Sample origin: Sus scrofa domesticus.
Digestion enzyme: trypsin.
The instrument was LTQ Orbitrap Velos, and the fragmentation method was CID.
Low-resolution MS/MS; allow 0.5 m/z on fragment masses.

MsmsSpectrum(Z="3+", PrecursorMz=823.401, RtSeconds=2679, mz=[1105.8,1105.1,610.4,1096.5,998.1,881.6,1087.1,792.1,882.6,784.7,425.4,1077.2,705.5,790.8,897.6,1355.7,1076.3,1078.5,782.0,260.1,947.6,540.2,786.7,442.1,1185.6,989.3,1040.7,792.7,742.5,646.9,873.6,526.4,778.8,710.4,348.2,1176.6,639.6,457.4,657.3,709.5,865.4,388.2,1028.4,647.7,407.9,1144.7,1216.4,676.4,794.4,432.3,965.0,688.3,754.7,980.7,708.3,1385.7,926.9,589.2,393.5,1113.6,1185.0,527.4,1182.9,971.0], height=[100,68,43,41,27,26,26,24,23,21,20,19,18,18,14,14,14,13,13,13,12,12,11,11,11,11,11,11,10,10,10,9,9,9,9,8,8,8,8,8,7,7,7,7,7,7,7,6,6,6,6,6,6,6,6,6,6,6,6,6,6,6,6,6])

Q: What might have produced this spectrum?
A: VC(cam)GGTTFVYQSSSNVATVK(cam)YSR [85%]

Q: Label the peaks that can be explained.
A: b2 = 260.1 | y3 = 425.4 | y4 = 610.4 | y5 = 709.5 | y13++ = 742.5 | y21+++ = 790.8 | y15++ = 873.6 | y7 = 881.6 | y8 = 980.7 | b10-NH3 = 1096.5 | y20++ = 1105.1 | b10 = 1113.6 | y12 = 1355.7

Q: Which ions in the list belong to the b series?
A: b2 and b10.

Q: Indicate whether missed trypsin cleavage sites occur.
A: None present.